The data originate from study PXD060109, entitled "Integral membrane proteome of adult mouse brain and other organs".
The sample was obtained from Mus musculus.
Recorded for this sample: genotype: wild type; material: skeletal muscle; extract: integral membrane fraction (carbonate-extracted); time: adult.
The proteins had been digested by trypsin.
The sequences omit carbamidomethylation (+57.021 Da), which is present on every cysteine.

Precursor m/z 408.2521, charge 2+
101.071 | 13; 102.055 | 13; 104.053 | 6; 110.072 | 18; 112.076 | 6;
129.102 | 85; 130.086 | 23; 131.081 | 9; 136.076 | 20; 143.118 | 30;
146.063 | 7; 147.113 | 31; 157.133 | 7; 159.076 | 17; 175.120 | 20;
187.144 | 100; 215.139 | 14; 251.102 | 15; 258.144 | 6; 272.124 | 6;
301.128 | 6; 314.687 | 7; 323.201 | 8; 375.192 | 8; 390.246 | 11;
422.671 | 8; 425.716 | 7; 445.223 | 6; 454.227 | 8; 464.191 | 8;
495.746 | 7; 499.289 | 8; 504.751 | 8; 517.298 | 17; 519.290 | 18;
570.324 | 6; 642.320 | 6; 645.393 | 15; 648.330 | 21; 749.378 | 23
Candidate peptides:
  GLKAEAVK - moderate
  GLKGVDVK - very low
More than one peptide fits the precursor and some of the fragments.
Neutral mass: 814.490 Da
Ions assigned under the best match:
101.071 | 13 "unassigned"; 102.055 | 13 "immonium E"; 104.053 | 6 "unassigned"; 110.072 | 18 "unassigned"; 112.076 | 6 "unassigned";
129.102 | 85 "y1-H2O"; 130.086 | 23 "y1-NH3"; 131.081 | 9 "unassigned"; 136.076 | 20 "unassigned"; 143.118 | 30 "a2";
146.063 | 7 "unassigned"; 147.113 | 31 "y1"; 157.133 | 7 "unassigned"; 159.076 | 17 "unassigned"; 175.120 | 20 "unassigned";
187.144 | 100 "unassigned"; 215.139 | 14 "unassigned"; 251.102 | 15 "unassigned"; 258.144 | 6 "unassigned"; 272.124 | 6 "int(AEA)";
301.128 | 6 "unassigned"; 314.687 | 7 "y6-NH3^2"; 323.201 | 8 "y6^2"; 375.192 | 8 "unassigned"; 390.246 | 11 "unassigned";
422.671 | 8 "unassigned"; 425.716 | 7 "unassigned"; 445.223 | 6 "unassigned"; 454.227 | 8 "unassigned"; 464.191 | 8 "unassigned";
495.746 | 7 "unassigned"; 499.289 | 8 "b5"; 504.751 | 8 "unassigned"; 517.298 | 17 "y5"; 519.290 | 18 "unassigned";
570.324 | 6 "b6"; 642.320 | 6 "unassigned"; 645.393 | 15 "y6"; 648.330 | 21 "unassigned"; 749.378 | 23 "unassigned"
Likely also present: TLTGTTEESKR [z=3] - y1 175.120, b2 215.139, y3 390.246, y4 519.290, y5 648.330, y6 749.378